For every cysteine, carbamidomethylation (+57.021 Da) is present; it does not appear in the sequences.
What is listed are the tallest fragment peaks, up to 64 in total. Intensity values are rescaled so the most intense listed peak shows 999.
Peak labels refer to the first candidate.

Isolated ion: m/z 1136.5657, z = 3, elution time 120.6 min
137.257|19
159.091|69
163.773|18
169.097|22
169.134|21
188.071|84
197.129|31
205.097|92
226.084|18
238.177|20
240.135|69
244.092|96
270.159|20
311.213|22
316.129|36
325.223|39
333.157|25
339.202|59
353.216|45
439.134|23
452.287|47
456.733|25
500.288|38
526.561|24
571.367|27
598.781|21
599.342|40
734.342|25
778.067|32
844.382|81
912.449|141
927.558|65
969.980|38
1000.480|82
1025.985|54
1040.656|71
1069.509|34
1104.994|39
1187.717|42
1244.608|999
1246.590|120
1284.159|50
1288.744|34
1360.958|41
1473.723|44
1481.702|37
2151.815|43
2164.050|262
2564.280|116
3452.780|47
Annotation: y_1 +W (205.097), y_2 +Q (333.157), y_7 (844.382), y_8 +R (1000.480), y_10 +PF (1244.608), b_2 +VP (197.129), b_4 +AA (339.202), b_5 +L (452.287), b_9 (927.558), b_10 +L (1040.656), b_11 +F (1187.717), b_12 +T (1288.744), b_19(2+) (1025.985), b_20 +L (2164.050), b_23 +PFR (2564.280), y_2-NH3 (316.129), a_2 (169.134), internal PA (169.097), internal EN-H2O (226.084), internal PAA (240.135), internal EN (244.092), internal PAAL (353.216), internal PAALF (500.288), imm W (159.091)
Interpretation: VPAALFSKLLFTDDSDSENLPFRPEGLDQW (fairly confident)
Formula: C156H231N37O49; Theoretical neutral mass: 3406.6721 Da; Mass error: +0.9 ppm; Matched intensity: 70%; Cleavages seen: 13 of 29; Source protein: Peptide YY (Pyy, Q9EPS2); Measured neutral mass: 3406.675 Da; Peptide ends: one end was not made by the enzyme

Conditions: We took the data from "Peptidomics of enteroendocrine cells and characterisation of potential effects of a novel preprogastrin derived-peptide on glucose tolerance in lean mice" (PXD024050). The sample was prepared from Mus musculus. The sample was digested using trypsin. Recorded on Q Exactive.